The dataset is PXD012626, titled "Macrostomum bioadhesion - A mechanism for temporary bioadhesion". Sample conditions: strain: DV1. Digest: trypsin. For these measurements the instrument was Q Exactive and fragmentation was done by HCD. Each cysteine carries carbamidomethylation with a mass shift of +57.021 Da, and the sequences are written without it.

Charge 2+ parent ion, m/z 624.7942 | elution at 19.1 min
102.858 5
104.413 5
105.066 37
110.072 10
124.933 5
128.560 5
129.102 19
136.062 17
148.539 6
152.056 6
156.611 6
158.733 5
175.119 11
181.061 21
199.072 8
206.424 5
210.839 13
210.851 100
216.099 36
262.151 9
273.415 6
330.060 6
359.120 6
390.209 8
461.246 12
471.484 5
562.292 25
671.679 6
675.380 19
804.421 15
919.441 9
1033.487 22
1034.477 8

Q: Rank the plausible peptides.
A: SQNDELTAQSR
Certainty: very strong
Also possible: none found

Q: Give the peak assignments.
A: 175.119 (y1+), 199.072 (b2-NH3+), 216.099 (b2+), 262.151 (y2+), 359.120 (int(NDE)), 390.209 (y3+), 461.246 (y4+), 562.292 (y5+), 675.380 (y6+), 804.421 (y7+), 919.441 (y8+), 1033.487 (y9+)

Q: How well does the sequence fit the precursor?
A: The calculated m/z equals 624.7944; accordingly, the error equals -0.3 ppm.

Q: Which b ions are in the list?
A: b2.